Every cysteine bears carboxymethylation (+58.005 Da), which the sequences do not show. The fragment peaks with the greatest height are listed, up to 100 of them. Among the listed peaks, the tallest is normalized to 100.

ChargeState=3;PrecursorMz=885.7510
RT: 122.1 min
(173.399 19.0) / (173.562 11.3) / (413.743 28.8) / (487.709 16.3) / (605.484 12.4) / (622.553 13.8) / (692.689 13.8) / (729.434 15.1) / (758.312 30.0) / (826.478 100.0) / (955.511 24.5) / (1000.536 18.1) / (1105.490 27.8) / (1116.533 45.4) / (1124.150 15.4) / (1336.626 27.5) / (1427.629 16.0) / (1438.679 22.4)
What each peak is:
  413.743 y8 2+
  487.709 b9-H2O 2+
  729.434 y7
  758.312 b7
  826.478 y8
  955.511 y9
  1105.490 b10
  1116.533 y10
  1336.626 y12
Rank 1: HGGEDYVFSLLTGYCEPPTGVSLR 90%
Mods: only the fixed ones; Elemental formula: C118H175N29O39S; Monoisotopic mass: 2654.2323 Da; Share of listed intensity explained: 69%; Bonds covered: 7 of 23; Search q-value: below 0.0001

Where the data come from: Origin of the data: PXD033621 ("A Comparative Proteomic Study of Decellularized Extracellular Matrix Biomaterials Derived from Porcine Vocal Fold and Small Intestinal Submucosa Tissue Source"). The sample was taken from Sus scrofa. Experimental condition: material: vocal fold; treatment: native (not decellularized). Protein digestion was performed with trypsin. Spectra were acquired on Orbitrap Fusion.